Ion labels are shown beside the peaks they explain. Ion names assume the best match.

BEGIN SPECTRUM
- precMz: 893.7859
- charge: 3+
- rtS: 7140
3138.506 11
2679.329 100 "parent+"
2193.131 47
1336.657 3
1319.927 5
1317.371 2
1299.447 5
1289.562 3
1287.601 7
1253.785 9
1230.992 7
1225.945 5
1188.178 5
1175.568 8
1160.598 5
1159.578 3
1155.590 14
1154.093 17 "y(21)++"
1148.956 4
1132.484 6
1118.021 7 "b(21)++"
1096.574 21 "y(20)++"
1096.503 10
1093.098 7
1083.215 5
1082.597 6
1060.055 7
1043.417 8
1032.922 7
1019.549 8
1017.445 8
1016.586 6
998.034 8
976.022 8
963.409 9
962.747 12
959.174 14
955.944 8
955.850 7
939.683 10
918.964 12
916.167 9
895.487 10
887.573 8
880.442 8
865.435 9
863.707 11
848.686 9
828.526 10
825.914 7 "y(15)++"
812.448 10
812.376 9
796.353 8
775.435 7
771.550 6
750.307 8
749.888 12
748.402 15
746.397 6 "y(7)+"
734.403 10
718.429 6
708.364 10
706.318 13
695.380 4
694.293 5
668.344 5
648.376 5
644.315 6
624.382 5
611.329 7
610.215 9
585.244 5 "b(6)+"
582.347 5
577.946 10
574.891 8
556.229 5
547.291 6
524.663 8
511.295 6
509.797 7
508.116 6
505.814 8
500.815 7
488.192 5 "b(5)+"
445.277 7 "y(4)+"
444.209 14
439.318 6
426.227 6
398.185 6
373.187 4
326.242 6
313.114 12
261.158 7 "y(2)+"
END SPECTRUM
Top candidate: SGDIDPAIIFHLHDTLGMSVDAINK (prob. 90%)
Molecular formula: C118H187N31O38S; Explained intensity: 21%; Bonds covered: 7 of 24; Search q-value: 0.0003; Source protein: Acetate kinase (ackA, P0A6A5); Protein positions: 244-268; Organism: Escherichia coli; Neutral mass: 2678.336 Da; Residues whose order the peaks leave open: S1-I4, A7-F10, H11-M18, S19-D21, A22-I23, N24-K25

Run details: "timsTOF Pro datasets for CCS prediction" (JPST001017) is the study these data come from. The sample was taken from Escherichia coli. Sample details: run type: fraction series; extract: tryptic digest, SCX StageTip fractionation; fraction: SCX fraction 1. Proteins were subjected to digestion with trypsin. Acquisition was done on timsTOF Pro.